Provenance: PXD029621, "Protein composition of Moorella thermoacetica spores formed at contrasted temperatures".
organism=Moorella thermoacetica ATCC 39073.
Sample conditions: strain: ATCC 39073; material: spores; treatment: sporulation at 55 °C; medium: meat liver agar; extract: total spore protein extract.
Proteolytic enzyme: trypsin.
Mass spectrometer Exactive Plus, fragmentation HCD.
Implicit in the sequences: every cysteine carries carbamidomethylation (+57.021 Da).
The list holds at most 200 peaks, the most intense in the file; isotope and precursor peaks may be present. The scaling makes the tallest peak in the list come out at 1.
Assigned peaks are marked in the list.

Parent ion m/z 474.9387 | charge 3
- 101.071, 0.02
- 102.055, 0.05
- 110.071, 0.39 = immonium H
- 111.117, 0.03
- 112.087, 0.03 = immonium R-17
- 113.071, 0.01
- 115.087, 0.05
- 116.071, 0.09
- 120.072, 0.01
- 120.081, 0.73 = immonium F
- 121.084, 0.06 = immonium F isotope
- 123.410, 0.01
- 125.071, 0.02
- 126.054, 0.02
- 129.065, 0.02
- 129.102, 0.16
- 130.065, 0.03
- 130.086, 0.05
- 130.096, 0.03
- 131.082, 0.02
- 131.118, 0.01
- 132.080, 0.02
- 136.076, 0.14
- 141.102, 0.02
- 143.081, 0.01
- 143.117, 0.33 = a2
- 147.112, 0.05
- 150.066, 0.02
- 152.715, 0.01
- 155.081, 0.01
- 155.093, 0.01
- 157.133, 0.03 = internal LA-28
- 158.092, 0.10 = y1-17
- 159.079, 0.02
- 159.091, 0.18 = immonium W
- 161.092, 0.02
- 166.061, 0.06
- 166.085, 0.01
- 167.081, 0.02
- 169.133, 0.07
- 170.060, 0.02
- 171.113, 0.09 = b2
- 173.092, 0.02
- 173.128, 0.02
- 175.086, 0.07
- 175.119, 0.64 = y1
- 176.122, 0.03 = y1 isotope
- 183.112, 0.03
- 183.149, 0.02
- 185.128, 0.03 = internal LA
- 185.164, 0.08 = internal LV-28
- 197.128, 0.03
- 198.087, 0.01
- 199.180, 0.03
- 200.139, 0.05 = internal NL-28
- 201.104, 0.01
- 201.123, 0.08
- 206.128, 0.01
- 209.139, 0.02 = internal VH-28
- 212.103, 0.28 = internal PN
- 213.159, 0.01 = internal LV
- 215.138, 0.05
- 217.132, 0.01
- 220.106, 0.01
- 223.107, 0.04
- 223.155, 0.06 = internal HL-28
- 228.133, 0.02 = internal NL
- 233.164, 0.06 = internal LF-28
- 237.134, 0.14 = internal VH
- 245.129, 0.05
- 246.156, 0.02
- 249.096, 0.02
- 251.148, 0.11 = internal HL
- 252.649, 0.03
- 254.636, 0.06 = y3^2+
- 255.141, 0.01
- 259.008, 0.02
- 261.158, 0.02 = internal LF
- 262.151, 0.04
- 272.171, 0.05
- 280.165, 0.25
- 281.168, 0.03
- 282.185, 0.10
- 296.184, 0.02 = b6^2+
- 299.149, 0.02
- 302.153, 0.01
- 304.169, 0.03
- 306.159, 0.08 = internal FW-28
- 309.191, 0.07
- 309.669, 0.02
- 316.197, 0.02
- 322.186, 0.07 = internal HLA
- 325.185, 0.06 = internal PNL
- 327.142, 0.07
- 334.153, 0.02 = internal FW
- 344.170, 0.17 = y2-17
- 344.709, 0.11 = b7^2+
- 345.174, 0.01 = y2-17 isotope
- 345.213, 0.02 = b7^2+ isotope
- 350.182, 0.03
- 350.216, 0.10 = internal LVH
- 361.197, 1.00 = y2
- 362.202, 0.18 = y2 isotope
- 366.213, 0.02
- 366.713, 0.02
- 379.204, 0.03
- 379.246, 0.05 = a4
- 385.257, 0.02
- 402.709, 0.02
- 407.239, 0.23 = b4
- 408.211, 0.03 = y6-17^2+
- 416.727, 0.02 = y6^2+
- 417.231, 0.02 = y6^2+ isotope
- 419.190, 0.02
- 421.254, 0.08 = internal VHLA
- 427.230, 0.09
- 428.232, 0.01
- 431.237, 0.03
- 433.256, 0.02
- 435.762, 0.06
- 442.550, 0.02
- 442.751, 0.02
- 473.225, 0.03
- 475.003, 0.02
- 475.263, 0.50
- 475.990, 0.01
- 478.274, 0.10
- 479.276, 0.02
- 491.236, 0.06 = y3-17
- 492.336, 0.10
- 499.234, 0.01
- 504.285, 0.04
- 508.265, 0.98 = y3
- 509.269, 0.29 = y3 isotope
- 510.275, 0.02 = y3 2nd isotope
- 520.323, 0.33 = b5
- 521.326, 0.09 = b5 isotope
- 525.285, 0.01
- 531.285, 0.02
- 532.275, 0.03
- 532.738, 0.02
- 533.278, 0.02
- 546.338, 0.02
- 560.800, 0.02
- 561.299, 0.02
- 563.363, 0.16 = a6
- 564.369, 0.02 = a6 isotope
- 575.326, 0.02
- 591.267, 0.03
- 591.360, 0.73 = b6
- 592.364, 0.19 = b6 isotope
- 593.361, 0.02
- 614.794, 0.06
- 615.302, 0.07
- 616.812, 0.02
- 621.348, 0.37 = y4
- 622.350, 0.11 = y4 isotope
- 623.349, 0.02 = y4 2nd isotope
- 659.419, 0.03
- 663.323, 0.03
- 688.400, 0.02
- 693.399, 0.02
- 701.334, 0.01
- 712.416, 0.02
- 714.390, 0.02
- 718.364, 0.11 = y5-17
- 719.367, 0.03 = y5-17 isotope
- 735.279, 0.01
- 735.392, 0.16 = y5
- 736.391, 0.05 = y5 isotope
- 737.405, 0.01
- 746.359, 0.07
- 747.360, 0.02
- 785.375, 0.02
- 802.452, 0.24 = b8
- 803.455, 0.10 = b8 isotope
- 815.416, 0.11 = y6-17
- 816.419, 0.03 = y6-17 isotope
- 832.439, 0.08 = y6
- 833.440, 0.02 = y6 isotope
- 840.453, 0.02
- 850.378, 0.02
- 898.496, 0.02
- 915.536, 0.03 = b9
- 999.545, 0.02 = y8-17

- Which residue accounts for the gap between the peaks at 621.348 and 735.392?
  gap=114.044; residue=asparagine (N); residue mass=114.043

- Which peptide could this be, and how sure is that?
  GLVHLAPNLFWR (very strong, 99%)

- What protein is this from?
  Glucokinase (Moth_0832, Q2RK90), residues 79 to 90; it is shared, with other genes numbering 1.

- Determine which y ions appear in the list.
  y1, y2, y3, y4, y5 and y6.

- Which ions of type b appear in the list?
  b2, b4, b5, b6, b7, b8 and b9.

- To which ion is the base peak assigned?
  m/z 361.197 is y2: the last 2 residues (WR), charge 1+.